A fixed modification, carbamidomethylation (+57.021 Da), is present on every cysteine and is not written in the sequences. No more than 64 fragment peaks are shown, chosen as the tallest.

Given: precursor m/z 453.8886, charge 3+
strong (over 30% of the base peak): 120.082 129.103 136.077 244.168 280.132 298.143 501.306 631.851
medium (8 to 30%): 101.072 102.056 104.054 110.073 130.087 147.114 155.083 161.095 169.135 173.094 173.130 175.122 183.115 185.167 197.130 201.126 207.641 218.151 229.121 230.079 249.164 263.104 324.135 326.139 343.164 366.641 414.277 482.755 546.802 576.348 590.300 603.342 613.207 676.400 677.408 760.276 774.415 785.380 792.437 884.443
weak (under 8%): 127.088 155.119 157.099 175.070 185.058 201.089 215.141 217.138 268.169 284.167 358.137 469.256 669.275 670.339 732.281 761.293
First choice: DAHECFVSPVAK
Conf.: very high, 99%
Elemental formula: C59H90N16O19S | Monoisotopic mass: 1358.6289 Da | Precursor mass error: +11.1 ppm | Intensity explained: 34% | Backbone bonds with an ion: 7 of 11 | Observed mass: 1358.644 Da | Order not shown by the fragments: D1-H3, E4-C5, P9-V10
Interpreted peaks:
m/z 147.11: y1 +K
m/z 218.15: y2 +A
m/z 414.28: y4 +PV
m/z 207.64: y4²⁺
m/z 501.31: y5 +S
m/z 324.14: b3 +DAH
m/z 613.21: b5 +EC
m/z 760.28: b6 +F
m/z 129.10: y1-H2O
m/z 130.09: y1-NH3
m/z 201.13: y2-NH3
m/z 732.28: a6
m/z 268.17: int(PVA)
m/z 102.06: imm(E)
m/z 110.07: imm(H)
m/z 120.08: imm(F)

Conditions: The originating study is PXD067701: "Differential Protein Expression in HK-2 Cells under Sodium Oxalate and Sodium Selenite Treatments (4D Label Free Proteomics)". Sample from Homo sapiens. Sample details: strain: HK-2; material: cells. The sample was digested using trypsin. Spectra from Q Exactive, fragmentation method HCD.